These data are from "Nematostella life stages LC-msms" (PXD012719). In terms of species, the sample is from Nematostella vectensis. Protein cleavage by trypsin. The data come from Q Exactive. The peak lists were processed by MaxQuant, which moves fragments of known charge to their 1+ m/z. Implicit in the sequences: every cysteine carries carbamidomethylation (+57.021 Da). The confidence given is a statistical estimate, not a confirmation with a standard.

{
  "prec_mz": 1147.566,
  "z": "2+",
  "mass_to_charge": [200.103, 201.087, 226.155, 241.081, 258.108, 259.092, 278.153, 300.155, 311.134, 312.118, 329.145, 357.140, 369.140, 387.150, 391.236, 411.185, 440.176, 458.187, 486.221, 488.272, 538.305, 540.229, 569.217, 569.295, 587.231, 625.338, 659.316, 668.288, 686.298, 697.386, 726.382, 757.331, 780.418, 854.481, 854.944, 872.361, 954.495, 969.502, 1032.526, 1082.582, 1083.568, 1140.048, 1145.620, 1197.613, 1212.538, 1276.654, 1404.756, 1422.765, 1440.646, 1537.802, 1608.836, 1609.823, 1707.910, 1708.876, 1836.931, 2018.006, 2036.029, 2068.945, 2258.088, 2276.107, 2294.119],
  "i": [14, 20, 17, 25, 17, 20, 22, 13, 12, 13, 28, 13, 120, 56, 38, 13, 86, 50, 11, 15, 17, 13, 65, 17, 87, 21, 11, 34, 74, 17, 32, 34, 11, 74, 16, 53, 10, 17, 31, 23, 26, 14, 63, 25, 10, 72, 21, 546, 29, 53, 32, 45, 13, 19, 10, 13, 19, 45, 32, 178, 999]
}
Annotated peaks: 200.103 (int QA) | 201.087 (int AE) | 226.155 (int PK) | 241.081 (b2-H2O) | 258.108 (int EQ) | 259.092 (b2) | 278.153 (y2) | 300.155 (int AEV) | 311.134 (int EQA-H2O) | 329.145 (int EQA) | 369.140 (b3-H2O) | 387.150 (b3) | 391.236 (y3) | 440.176 (b4-H2O) | 458.187 (b4) | 538.305 (y4) | 569.217 (b5-H2O) | 569.295 (int PKDLD) | 587.231 (b5) | 625.338 (y5) | 668.288 (b6-H2O) | 686.298 (b6) | 697.386 (int PKDLDK) | 726.382 (y6) | 757.331 (b7) | 854.481 (y7) | 872.361 (b8) | 954.495 (y17++) | 969.502 (y8) | 1082.582 (y9) | 1197.613 (y10) | 1212.538 (b11) | 1404.756 (y12-H2O) | 1422.765 (y12) | 1440.646 (b13) | 1537.802 (y13) | 1608.836 (y14) | 1707.910 (y15) | 1836.931 (y16) | 2018.006 (y18-H2O) | 2036.029 (y18) | 2294.119 (precursor)
Call: EEQAEVADPKDLDKTSFLMK 99%
Formula: C99H160N24O36S
Calculated mass: 2293.1148 Da
Share of listed intensity explained: 82%
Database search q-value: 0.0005
Neutral mass: 2293.117 Da
Stretches of unproven order: P9-K10, M19-K20